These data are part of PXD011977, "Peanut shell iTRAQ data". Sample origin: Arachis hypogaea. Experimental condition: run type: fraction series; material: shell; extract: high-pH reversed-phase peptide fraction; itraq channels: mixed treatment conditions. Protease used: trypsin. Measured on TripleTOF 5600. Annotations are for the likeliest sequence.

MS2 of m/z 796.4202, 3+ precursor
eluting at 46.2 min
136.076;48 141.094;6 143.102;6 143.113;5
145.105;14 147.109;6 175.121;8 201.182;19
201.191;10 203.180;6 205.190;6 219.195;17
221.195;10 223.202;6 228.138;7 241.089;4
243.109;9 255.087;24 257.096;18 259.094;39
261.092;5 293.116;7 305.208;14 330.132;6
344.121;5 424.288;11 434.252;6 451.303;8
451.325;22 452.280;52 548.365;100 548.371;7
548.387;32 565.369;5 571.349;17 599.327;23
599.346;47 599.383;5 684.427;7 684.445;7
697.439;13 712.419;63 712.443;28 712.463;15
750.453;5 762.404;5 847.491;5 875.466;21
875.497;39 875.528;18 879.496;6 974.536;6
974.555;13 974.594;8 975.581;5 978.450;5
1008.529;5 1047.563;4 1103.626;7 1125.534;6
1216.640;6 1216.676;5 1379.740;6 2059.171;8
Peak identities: 452.280 [b1]; 136.076 [imm. Y]; 599.346 [b2]; 875.497 [b4]; 712.443 [b3]; 451.325 [y1]; 571.349 [a2]; 974.555 [b5]; 424.288 [a1]; 548.371 [y2]; 684.445 [a3]; 1379.740 [b8]; 1008.529 [y6]; 1216.676 [b7]
Interpretation: [iTRAQ8plex]-FFIYVQNYEESDPK[iTRAQ8plex]
Est. probability: 99%
Competing matches: none close
Mods: an iTRAQ 8-plex tag on the N-terminus and an iTRAQ 8-plex tag on K14
Monoisotopic mass: 2386.2306 Da
Matched intensity: 32%
Bond coverage: 9 of 13
Protein: Guanosine nucleotide diphosphate dissociation inhibitor (Ahy_A03g010704, A0A445DN92)
Species: Arachis hypogaea